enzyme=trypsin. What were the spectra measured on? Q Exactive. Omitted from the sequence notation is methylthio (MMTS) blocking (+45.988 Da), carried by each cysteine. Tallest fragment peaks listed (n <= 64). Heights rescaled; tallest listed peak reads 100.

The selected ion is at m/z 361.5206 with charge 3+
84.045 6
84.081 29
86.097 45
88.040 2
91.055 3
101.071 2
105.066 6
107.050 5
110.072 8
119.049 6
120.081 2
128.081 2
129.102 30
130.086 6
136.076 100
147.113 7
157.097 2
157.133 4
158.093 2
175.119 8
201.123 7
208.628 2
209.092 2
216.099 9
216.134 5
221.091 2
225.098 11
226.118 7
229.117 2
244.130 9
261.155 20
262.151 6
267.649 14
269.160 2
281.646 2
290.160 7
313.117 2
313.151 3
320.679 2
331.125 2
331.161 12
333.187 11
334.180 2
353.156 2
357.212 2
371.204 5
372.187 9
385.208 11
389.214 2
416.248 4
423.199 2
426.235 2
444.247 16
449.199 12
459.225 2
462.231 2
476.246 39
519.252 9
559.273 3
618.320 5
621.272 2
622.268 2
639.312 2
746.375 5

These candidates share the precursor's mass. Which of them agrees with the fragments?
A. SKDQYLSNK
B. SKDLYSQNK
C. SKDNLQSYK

Chosen: B (SKDLYSQNK). Ion matches (b and y): 5 for A, 8 for B and 3 for C.

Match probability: 99%
Peak assignments: Imm-Q-NH3 84.05 | Imm-K-NH3 84.08 | Imm-L/I 86.10 | Imm-D 88.04 | Imm-Q 101.07 | y_1-H2O 129.10 | y_1-NH3 130.09 | Imm-Y 136.08 | y_1 147.11 | int(DL-CO) 201.12 | int(SQ) 216.10 | b_2 216.13 | int(DL) 229.12 | y_2-NH3 244.13 | y_2 261.16 | b_3-H2O 313.15 | b_3 331.16 | int(KDL) 357.21 | y_3-H2O 371.20 | y_3-NH3 372.19 | y_3 389.21 | a_4 416.25 | b_4-H2O 426.24 | b_4 444.25 | y_4 476.25 | y_5 639.31